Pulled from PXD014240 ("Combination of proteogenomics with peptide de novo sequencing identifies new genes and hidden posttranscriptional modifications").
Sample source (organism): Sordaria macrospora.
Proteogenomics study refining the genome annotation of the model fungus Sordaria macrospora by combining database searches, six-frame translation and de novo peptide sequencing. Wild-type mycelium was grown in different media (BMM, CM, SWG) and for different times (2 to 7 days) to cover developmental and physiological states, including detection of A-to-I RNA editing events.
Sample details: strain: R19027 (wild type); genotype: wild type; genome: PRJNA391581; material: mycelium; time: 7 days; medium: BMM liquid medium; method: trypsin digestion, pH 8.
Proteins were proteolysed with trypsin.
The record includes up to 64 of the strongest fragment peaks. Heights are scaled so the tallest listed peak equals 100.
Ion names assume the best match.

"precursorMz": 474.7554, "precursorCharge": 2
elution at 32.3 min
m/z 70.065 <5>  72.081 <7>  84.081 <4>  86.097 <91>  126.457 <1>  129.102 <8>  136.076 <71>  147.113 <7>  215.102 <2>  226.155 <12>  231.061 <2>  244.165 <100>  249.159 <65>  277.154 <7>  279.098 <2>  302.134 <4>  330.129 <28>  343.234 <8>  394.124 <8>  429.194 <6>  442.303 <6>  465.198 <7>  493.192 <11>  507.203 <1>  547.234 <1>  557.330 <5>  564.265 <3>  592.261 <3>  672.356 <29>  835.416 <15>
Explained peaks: Imm-P (70.065) | Imm-V (72.081) | Imm-K-NH3 (84.081) | Imm-L/I (86.097) | y1-H2O (129.102) | Imm-Y (136.076) | y1 (147.113) | internal-DV (215.102) | y2-H2O (226.155) | internal-DD (231.061) | y2 (244.165) | a2 (249.159) | b2 (277.154) | internal-YD (279.098) | internal-DDV (330.129) | y3 (343.234) | internal-YDD (394.124) | internal-DDVV (429.194) | y4 (442.303) | internal-YDDV (493.192) | b4 (507.203) | y5 (557.330) | y6 (672.356) | y7 (835.416)
Top hit: LYDDVVPK
Chance of being right: 0.99
Formula: C44H69N9O14
Error: -0.2 ppm
Explained intensity: 97%
Cleavages seen: 7 of 7
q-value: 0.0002
Protein's organism: Sordaria macrospora
Neutral mass: 947.496 Da
Order not shown by the fragments: none